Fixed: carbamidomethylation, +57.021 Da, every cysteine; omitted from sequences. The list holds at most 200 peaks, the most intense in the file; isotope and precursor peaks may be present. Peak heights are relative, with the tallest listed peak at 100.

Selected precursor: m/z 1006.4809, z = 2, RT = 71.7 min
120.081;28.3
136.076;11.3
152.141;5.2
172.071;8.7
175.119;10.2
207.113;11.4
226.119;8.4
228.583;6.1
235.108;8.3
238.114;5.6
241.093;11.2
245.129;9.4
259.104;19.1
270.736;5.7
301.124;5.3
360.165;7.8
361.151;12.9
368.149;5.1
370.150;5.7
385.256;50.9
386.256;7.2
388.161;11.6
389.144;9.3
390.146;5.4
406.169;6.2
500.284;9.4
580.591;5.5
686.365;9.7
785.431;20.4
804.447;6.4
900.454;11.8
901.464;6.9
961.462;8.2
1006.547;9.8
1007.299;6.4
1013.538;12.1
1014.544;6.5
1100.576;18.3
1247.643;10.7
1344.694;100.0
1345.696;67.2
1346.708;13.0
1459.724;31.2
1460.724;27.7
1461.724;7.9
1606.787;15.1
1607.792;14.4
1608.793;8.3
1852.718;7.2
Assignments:
y1 +R	175.119
y3 +PL	385.256
y4 +D	500.284
y5 +W	686.365
y6 +V	785.431
y7 +D	900.454
y8 +L	1013.538
y9 +S	1100.576
y10 +F	1247.643
y11 +P	1344.694
y12 +D	1459.724
y13 +F	1606.787
b2 +GN	172.071
b3 +S	259.104
b4 +F	406.169
b3-H2O	241.093
b4-H2O	388.161
b4-NH3	389.144
int(SF-CO)	207.113
int(SF)	235.108
int(PF)	245.129
F immonium	120.081
y3 iso1	386.256
b4-NH3 iso1	390.146
y7 iso1	901.464
y8 iso1	1014.544
y11 iso1	1345.696
y11 iso2	1346.708
y12 iso1	1460.724
y12 iso2	1461.724
y13 iso1	1607.792
y13 iso2	1608.793
Candidates:
* GNSFFDPFSLDVWDPLR | 0.99
Modified residues: none
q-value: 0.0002
Source protein: (rape) hypothetical protein (BnaA04g28570D, A0A078IQJ7)
Residues: 14-30
Protein's organism: Brassica napus
Measured neutral mass: 2010.947 Da

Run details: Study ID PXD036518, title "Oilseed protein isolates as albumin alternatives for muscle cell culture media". Recorded for this sample: organism: Brassica napus; material: rapeseed protein isolate; extract: alkaline extraction, acid precipitation, soluble at pH 7.2, ultrafiltration 3 kDa. Proteins were cut into peptides with trypsin. Mass spectrometer Orbitrap Exploris 480, fragmentation HCD.